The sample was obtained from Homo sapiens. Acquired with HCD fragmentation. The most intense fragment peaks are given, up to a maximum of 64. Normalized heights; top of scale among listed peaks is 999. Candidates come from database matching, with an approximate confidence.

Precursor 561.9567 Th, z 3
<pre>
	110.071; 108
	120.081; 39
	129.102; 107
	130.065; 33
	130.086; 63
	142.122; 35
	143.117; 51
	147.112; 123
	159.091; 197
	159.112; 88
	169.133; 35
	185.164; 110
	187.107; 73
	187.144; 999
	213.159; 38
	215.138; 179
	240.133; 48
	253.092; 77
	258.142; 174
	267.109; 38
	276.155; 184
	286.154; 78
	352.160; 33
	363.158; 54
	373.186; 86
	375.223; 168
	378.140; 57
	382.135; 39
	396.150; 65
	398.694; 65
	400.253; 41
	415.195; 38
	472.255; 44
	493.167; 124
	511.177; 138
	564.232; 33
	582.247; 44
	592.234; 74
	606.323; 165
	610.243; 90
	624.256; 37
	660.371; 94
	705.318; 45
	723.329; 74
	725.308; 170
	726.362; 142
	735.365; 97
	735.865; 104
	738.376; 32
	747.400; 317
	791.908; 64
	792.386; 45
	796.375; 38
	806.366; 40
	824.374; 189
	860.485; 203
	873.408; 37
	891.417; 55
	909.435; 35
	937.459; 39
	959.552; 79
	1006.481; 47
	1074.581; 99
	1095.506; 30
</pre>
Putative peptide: TLEEHDVLSVWVEK
Conf.: 0.99
Modifications: none
Intensity explained: 82%
Bond coverage: 11 of 13
Protein: Acetyl-coenzyme A thioesterase (ACOT12, Q8WYK0)
Precursor neutral mass: 1682.848 Da
Matched peaks:
<pre>
	110.071; 108 = immonium H
	120.081; 39 = n/a
	129.102; 107 = y1-H2O
	130.065; 33 = n/a
	130.086; 63 = y1-NH3
	142.122; 35 = n/a
	143.117; 51 = n/a
	147.112; 123 = y1
	159.091; 197 = immonium W
	159.112; 88 = internal-SV-CO
	169.133; 35 = n/a
	185.164; 110 = internal-VL-CO
	187.107; 73 = internal-SV
	187.144; 999 = a2
	213.159; 38 = internal-VL
	215.138; 179 = b2
	240.133; 48 = n/a
	253.092; 77 = internal-HD
	258.142; 174 = y2-H2O
	267.109; 38 = internal-EH
	276.155; 184 = y2
	286.154; 78 = internal-VW
	352.160; 33 = internal-HDV
	363.158; 54 = b6++
	373.186; 86 = internal-SVW
	375.223; 168 = y3
	378.140; 57 = internal-EEH-H2O
	382.135; 39 = internal-EHD
	396.150; 65 = internal-EEH
	398.694; 65 = n/a
	400.253; 41 = n/a
	415.195; 38 = internal-WVE
	472.255; 44 = internal-SVWV
	493.167; 124 = n/a
	511.177; 138 = internal-EEHD
	564.232; 33 = n/a
	582.247; 44 = n/a
	592.234; 74 = n/a
	606.323; 165 = y10++
	610.243; 90 = n/a
	624.256; 37 = n/a
	660.371; 94 = y5
	705.318; 45 = n/a
	723.329; 74 = n/a
	725.308; 170 = b6
	726.362; 142 = y12-H2O++
	735.365; 97 = y12++
	735.865; 104 = y12++ isotope
	738.376; 32 = n/a
	747.400; 317 = y6
	791.908; 64 = y13++
	792.386; 45 = n/a
	796.375; 38 = n/a
	806.366; 40 = b7-H2O
	824.374; 189 = b7
	860.485; 203 = y7
	873.408; 37 = n/a
	891.417; 55 = n/a
	909.435; 35 = n/a
	937.459; 39 = b8
	959.552; 79 = y8
	1006.481; 47 = b9-H2O
	1074.581; 99 = y9
	1095.506; 30 = n/a
</pre>